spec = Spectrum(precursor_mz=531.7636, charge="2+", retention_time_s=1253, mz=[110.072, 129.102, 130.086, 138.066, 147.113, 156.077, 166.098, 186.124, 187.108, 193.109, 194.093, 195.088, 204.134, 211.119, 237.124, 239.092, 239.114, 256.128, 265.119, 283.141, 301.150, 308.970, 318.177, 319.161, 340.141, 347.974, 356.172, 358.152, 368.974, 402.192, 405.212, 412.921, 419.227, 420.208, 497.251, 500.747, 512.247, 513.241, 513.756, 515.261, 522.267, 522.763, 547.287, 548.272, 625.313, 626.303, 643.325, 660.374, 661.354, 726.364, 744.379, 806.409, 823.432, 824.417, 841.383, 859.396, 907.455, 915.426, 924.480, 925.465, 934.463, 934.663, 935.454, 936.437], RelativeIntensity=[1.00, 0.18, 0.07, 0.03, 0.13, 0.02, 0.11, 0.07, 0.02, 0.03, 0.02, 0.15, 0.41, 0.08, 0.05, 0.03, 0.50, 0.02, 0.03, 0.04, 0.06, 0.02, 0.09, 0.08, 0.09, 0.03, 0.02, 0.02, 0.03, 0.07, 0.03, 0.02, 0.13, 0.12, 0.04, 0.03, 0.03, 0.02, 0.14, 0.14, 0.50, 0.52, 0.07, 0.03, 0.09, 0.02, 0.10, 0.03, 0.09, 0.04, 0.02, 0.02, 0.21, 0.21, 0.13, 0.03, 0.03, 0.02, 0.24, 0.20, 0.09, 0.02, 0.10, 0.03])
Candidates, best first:
1. HTYLQTN[Deamidated]GK - almost certain, 99%
Modifications: deamidation on N7 | Elemental formula: C46H71N13O16 | Theoretical neutral mass: 1061.5142 Da | Error: -1.4 ppm | Share of listed intensity explained: 64% | Backbone bonds with an ion: 8 of 8 | Protein: Sentrin-specific protease 6 (SENP6, Q9GZR1) | Position in protein: 296-304 | Precursor neutral mass: 1061.513 Da
Fragment annotation: {"110.072": "immonium H", "129.102": "y1-H2O", "130.086": "y1-NH3", "147.113": "y1", "186.124": "y2-H2O", "187.108": "y2-NH3", "204.134": "y2", "211.119": "a2", "237.124": "internal-TY-CO", "239.114": "b2", "265.119": "internal-TY", "301.150": "y3-H2O", "319.161": "y3", "405.212": "internal-YLQ", "420.208": "y4", "497.251": "b4-H2O", "515.261": "b4", "522.763": "p-H2O^2", "548.272": "y5", "625.313": "b5-H2O", "643.325": "b5", "661.354": "y6", "726.364": "b6-H2O", "806.409": "y7-H2O", "824.417": "y7", "841.383": "b7-H2O", "859.396": "b7", "907.455": "y8-H2O", "925.465": "y8"}

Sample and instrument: Sampled organism(s): Homo sapiens. The peptides result from digestion with trypsin. Spectra were acquired by HCD fragmentation.